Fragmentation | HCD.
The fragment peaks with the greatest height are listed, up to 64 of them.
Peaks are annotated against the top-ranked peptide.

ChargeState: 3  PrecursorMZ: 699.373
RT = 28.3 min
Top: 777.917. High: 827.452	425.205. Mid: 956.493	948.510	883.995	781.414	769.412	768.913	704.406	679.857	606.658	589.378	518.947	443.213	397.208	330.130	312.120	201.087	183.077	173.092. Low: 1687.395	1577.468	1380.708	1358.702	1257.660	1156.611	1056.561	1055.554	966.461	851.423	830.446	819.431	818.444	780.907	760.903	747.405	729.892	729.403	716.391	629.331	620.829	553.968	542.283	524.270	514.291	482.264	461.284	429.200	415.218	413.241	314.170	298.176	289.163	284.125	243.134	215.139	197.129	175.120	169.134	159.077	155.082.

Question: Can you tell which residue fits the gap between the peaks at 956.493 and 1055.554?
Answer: Peak-to-peak difference 99.061; matches valine (V), residue mass 99.068.

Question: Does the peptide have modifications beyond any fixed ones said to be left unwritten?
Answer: Yes, it bears deamidation on Q1.

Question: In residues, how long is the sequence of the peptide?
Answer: Residue count: 19.

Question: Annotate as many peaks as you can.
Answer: {"int. GT": 159.077, "int. VP-CO": 169.134, "a2+": 173.092, "y1+": 175.120, "b2-H2O+": 183.077, "int. VP": 197.129, "b2+": 201.087, "int. EI-CO": 215.139, "int. EI": 243.134, "int. PVT": 298.176, "b3-H2O+": 312.120, "int. AEI": 314.170, "b3+": 330.130, "int. AEIV": 413.241, "a4+": 415.218, "b4-H2O+": 425.205, "b4+": 443.213, "y4+": 461.284, "a5+": 514.291, "b5-H2O+": 524.270, "b5+": 542.283, "y5+": 589.378, "y11++": 629.331, "y12++": 679.857, "y6+": 704.406, "y14-H2O++": 768.913, "y14-NH3++": 769.412, "y14++": 777.917, "y15-H2O++": 818.444, "y7+": 819.431, "y15++": 827.452, "y16++": 883.995, "y17++": 948.510, "y8+": 956.493, "y9+": 1055.554, "y9+ isotope": 1056.561, "y10+": 1156.611, "y11+": 1257.660, "y12+": 1358.702}

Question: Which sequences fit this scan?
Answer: Q[Deamidated]AEIVPVTTTVHDDKGTKR (secure)

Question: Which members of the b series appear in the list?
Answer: b2, b3, b4 and b5.

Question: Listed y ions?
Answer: y1, y4, y5, y6, y7, y8, y9, y10, y11, y12, y14, y15, y16 and y17.

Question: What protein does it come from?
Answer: 3-ketoacyl-CoA thiolase, peroxisomal (ACAA1, P09110), residues 220 to 238.

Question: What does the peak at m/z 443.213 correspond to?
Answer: m/z 443.213 is assigned as b4+, that is, the first 4 residues (QAEI), charge 1+.